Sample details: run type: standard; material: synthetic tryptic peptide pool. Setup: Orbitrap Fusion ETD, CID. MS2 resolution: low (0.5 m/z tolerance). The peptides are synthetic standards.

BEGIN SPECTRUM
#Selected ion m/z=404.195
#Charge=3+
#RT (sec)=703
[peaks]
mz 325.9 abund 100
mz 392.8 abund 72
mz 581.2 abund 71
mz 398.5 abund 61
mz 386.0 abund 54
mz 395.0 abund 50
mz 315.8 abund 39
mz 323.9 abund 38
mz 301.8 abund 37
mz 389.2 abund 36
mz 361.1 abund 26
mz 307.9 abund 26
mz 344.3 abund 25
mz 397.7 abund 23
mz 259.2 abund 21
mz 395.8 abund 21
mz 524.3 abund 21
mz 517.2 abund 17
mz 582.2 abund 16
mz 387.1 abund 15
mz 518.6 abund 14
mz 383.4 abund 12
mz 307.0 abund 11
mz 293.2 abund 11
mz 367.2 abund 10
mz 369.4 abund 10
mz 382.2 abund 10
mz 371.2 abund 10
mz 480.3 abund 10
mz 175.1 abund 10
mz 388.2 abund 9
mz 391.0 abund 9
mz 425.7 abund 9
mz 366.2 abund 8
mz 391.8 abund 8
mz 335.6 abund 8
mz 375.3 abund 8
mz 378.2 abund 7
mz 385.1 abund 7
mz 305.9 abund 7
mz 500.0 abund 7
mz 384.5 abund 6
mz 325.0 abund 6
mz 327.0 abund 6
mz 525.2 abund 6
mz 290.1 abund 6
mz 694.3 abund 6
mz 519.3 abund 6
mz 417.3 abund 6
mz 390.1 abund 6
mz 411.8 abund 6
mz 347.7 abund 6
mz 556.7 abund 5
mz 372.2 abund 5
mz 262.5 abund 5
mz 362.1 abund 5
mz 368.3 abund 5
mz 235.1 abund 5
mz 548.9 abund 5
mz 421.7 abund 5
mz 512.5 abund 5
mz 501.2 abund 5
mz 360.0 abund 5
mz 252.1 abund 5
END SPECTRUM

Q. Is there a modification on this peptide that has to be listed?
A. No.

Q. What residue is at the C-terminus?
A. That is arginine (R).

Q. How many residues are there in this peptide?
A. The peptide has 10 residues.

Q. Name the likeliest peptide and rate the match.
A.
1) NHHQLGYADR | 0.99

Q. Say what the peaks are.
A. 175.1 = y1+, 235.1 = b2-NH3+, 252.1 = b2+, 259.2 = b4++, 290.1 = y2+, 315.8 = b5++, 344.3 = b6++, 347.7 = y6++, 361.1 = y3+, 362.1 = y3+ M+1, 371.2 = b3-H2O+, 389.2 = b3+, 390.1 = b3+ M+1, 398.5 = precursor-H2O+++, 411.8 = y7++, 425.7 = b7++, 480.3 = y8++, 517.2 = b4+, 524.3 = y4+, 525.2 = y4+ M+1, 548.9 = y9++, 581.2 = y5+, 582.2 = y5+ M+1, 694.3 = y6+

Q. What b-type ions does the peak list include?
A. b2, b3, b4, b5, b6 and b7.

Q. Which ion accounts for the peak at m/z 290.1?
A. m/z 290.1, ion y2+, the last 2 residues (DR), charge 1+.

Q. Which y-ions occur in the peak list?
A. y1, y2, y3, y4, y5, y6, y7, y8 and y9.